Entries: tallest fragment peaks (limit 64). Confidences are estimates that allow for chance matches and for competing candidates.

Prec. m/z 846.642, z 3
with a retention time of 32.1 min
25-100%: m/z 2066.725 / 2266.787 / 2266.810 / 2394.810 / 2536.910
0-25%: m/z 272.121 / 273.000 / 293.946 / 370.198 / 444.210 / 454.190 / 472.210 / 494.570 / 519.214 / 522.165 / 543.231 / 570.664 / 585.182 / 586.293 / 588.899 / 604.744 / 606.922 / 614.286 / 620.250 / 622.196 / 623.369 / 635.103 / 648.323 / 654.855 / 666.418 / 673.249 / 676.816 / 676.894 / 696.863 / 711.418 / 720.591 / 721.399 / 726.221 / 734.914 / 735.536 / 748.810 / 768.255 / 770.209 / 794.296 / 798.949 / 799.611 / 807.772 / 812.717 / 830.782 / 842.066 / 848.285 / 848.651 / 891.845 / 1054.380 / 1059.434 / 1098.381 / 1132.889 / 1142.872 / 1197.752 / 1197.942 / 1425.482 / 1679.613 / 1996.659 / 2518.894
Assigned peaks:
mz,ion
519.214,y4
620.250,y12^2
748.810,y15^2 +AEG
2066.725,y20
1098.381,y21^2 +E
2266.810,y22 +A
272.121,b3 +AAE
472.210,b5 +AE
543.231,b6 +A
614.286,b7 +A
673.249,y6-H2O
454.190,b5-H2O
444.210,a5
Candidate sequences:
* AAEAEAAQDM(+15.99)AEGGAGSFEGDHYEA with a calcium ion in place of two protons (+37.947 Da) (unlocalised) (prob. 0.40)
Observed mass: 2536.904 Da

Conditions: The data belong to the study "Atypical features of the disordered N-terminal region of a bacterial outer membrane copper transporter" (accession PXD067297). The sample was prepared from Caulobacter vibrioides NA1000. Recorded for this sample: strain: NA1000; medium: PYE. enzyme=trypsin. Measured on timsTOF Pro.